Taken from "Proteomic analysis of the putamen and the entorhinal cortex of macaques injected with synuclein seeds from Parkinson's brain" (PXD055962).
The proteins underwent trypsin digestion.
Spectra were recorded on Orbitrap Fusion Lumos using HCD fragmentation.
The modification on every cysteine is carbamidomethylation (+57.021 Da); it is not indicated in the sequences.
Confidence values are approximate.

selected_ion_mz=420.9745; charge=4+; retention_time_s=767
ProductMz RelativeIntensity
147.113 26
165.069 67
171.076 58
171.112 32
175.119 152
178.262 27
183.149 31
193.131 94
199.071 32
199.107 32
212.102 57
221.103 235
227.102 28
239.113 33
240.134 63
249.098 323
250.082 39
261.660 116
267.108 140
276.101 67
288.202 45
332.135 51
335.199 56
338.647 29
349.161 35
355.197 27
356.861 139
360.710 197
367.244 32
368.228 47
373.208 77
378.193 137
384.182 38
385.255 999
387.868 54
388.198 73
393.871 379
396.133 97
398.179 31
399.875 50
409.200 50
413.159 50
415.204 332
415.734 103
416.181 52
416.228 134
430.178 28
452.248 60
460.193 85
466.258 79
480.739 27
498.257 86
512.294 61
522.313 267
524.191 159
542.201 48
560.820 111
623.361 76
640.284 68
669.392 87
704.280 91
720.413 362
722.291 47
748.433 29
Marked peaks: 147.113 y1 +K; 373.208 y3 +PE; 669.392 y6 +PAK; 335.199 y6++; 512.294 y9++ +PEK; 560.820 y10++ +P; 355.197 y3-H2O; 199.071 b2-H2O
First choice: ESSEKPPEKPAKPEK
Confidence in the match: 0.90
Modified residues: none
Mass error: -2.4 ppm
Share of listed intensity explained: 7%
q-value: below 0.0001
Protein match: Microtubule associated protein 1A (MAP1A, A0A096NSP2)